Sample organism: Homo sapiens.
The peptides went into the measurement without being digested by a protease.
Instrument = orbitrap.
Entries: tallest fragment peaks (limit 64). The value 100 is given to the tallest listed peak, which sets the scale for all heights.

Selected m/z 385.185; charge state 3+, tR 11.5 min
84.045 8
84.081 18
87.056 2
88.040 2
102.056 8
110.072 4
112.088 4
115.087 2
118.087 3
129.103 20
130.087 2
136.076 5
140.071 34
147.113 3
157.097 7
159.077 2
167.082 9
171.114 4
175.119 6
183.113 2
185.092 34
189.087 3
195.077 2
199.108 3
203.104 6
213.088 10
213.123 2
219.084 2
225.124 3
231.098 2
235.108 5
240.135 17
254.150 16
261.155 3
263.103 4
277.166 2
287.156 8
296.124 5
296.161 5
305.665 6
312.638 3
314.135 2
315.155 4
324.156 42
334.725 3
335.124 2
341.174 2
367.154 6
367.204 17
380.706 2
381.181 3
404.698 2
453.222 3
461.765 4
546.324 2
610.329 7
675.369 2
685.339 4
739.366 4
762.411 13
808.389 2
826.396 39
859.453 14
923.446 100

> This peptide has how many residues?
10 residues long.

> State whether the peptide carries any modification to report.
Yes. The peptide carries the following: oxidation on M8.

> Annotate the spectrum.
ion	m/z
y1 +K	147.113
y3 +M[+15.9949]S	381.181
y5 +TK	610.329
y5^2	305.665
y6 +E	739.366
y7 +S	826.396
y8 +P	923.446
b2 +ET	231.098
y1-18	129.103
y1-17	130.087
y5-64	546.324
y6-64	675.369
y7-18	808.389
y7-18^2	404.698
y8-64	859.453
y8-18^2	453.222
b2-18	213.088
a1	102.056
a2	203.104
int. PSE-18	296.124
int. PSE	314.135
imm(E-18)	84.045
imm(K-17)	84.081

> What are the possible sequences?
{"ETPSETKM[+15.9949]SK": 0.99}

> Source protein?
CCR4-NOT transcription complex subunit 11 (CNOT11, Q9UKZ1), residues 501 to 510.